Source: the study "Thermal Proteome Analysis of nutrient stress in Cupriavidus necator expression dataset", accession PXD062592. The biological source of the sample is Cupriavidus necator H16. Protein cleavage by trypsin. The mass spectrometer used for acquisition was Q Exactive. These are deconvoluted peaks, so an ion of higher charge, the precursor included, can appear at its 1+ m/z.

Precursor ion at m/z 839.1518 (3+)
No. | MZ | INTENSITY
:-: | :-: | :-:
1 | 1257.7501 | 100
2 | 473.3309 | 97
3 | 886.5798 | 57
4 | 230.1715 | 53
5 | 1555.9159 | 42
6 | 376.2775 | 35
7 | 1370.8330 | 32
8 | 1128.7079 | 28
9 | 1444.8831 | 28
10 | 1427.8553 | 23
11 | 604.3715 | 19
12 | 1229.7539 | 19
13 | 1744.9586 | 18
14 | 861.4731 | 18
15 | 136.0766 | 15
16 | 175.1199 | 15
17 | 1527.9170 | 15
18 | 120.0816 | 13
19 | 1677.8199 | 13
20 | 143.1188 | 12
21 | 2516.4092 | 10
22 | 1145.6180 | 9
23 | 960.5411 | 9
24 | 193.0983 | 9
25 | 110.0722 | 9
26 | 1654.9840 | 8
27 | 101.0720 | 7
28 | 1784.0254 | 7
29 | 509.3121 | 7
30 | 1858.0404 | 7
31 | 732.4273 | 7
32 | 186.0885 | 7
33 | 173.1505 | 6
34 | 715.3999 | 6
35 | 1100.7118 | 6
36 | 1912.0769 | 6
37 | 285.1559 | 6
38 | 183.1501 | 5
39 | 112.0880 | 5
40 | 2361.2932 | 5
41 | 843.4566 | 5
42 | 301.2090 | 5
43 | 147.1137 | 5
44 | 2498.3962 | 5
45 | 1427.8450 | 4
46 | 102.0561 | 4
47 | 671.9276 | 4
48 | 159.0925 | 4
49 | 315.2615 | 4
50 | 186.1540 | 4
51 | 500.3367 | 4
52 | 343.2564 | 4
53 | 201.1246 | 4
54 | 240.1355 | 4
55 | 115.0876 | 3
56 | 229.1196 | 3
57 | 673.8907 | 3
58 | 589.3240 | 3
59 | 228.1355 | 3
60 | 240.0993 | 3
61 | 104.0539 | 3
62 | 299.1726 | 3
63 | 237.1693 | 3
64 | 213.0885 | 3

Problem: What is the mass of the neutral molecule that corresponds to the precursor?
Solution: Result 2514.434 Da; calc: (m/z − 1.00728) × 3.

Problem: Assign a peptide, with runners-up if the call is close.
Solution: (tmt)-LK(tmt)ADLEEIGQVEQMPK(tmt) - 99%

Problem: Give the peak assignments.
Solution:
101.0720 → immonium Q
102.0561 → immonium E
104.0539 → immonium M
186.0885 → internal-GQ
201.1246 → internal-DL-28
228.1355 → internal-QV
229.1196 → internal-DL
230.1715 → whole tag
237.1693 → y2(2+)
285.1559 → internal-GQV
299.1726 → internal-IGQ
315.2615 → a1
343.2564 → b1
376.2775 → y1
473.3309 → y2
500.3367 → b5(2+)
604.3715 → y3
715.3999 → y4-17
732.4273 → y4
843.4566 → y5-18
861.4731 → y5
886.5798 → b4
960.5411 → y6
1100.7118 → a6
1128.7079 → b6
1145.6180 → y8
1229.7539 → a7
1257.7501 → b7
1370.8330 → b8
1427.8553 → b9
1527.9170 → a10
1555.9159 → b10
1654.9840 → b11
1784.0254 → b12
1912.0769 → b13

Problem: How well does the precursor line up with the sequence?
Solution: Against the calculated m/z of 839.1518, the error is 0.0 ppm.

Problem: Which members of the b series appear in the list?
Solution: b1, b4, b5, b6, b7, b8, b9, b10, b11, b12 and b13.

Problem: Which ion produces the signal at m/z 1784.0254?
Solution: m/z 1784.0254 corresponds to b12, i.e. the first 12 residues (LKADLEEIGQVE), charge 1+.

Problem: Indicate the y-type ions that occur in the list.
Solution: y1, y2, y3, y4, y5, y6 and y8.